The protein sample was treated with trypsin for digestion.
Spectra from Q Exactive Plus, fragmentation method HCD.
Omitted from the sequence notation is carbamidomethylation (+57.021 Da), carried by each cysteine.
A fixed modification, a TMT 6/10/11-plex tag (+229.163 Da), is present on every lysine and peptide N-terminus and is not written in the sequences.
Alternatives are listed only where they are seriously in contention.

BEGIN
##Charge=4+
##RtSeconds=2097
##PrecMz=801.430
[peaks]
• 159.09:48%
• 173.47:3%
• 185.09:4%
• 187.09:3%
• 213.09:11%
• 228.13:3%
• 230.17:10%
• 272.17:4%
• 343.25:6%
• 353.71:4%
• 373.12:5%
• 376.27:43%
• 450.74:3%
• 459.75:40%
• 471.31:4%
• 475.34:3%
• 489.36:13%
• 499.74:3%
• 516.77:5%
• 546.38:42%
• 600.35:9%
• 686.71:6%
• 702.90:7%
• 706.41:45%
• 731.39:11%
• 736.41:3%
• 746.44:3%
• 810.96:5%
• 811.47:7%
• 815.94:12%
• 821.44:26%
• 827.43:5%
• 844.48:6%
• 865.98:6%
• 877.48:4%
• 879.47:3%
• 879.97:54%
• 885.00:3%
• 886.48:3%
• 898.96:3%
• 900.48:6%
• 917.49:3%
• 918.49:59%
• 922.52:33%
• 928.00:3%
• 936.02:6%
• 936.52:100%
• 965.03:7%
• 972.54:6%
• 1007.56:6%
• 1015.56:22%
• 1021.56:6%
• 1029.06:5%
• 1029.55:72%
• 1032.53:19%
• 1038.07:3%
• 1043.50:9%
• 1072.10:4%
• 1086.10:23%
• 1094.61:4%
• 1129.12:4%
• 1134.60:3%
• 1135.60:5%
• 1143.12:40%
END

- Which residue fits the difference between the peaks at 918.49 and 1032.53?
  With a residue mass of 114.04, asparagine (N) matches the gap of 114.04.

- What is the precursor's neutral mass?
  3201.691 Da, calculated as (m/z − 1.00728) × 4.

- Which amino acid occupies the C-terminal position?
  K = lysine.

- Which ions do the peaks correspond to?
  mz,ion
376.27,y1 +K
489.36,y2 +L
546.38,y3 +G
706.41,y4 +C
353.71,y4++
821.44,y5 +D
918.49,y6 +P
459.75,y6++
1032.53,y7 +N
516.77,y7++
343.25,b1 +I
471.31,b2 +Q
600.35,b3 +E
731.39,b4 +M
844.48,b5 +L
972.54,b6 +Q
1135.60,b7 +Y
702.90,b9++ +LR
815.94,b11++ +PE
879.97,b12++ +Q
936.52,b13++ +L
1029.55,b14++ +W
1086.10,b15++ +I
1143.12,b16++ +N
900.48,y6-H2O
450.74,y6-H2O++
928.00,b13-NH3++
1134.60,b16-NH3++
185.09,PD-CO internal
213.09,PD internal
228.13,IN internal
373.12,PDC internal
159.09,Imm-W
230.17,whole tag

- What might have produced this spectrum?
  IQEMLQYLRPEQLWINPDCGLK [very strong, 99%]

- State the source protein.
  5-methyltetrahydropteroyltriglutamate--homocysteine S-methyltransferase (CTHT_0023250, G0S4R4, Chaetomium thermophilum), residues 719 to 740.

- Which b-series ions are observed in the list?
  b1, b2, b3, b4, b5, b6, b7, b9, b11, b12, b13, b14, b15 and b16.

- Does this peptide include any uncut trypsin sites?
  Missed sites: 0.